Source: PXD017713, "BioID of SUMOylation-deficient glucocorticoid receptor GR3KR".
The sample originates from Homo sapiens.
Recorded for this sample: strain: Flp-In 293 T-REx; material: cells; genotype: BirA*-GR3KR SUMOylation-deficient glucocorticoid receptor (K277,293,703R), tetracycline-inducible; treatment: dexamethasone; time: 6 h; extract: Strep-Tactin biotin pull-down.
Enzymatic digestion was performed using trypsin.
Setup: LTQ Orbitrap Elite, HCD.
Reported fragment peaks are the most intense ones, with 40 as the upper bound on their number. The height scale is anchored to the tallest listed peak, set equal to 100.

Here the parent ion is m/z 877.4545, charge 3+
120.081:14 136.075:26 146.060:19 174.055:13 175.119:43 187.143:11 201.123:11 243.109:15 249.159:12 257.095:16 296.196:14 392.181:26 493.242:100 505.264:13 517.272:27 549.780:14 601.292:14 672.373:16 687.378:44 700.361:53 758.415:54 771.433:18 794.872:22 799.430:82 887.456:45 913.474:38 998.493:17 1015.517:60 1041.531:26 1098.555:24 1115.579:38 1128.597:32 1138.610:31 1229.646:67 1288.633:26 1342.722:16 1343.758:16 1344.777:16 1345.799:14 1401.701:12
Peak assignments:
175.119,y1 +R
517.272,y4 +NLD
687.378,y6 +GI
758.415,y7 +A
887.456,y8 +E
1015.517,y9 +Q
1128.597,y10 +L
1229.646,y11 +T
1342.722,y12 +I
601.292,b5
700.361,b6 +V
799.430,b7 +V
913.474,b8 +N
1041.531,b9 +Q
1098.555,b10 +G
549.780,b10^2
1288.633,b11 +W[Trp->Kynurenin]
1401.701,b12 +I
998.493,y9-NH3
120.081,b2-NH3^2
771.433,a7
243.109,int NQ
Putative IDs:
#1 RVEESVVNQGW[Trp->Kynurenin]ITLQEAGINLDR (0.90)
Modifications: oxidation to kynurenine on W11
Molecular formula: C112H184N34O39
Mass error: -1.6 ppm
Matched intensity: 64%
Bond coverage: 15 of 22
Source protein: Bifunctional ligase/repressor BirA (birA, P06709)
Protein's organism: Escherichia coli
Neutral mass: 2629.342 Da
Order not fixed by the main ion series: R1-S5, G18-I19, N20-D22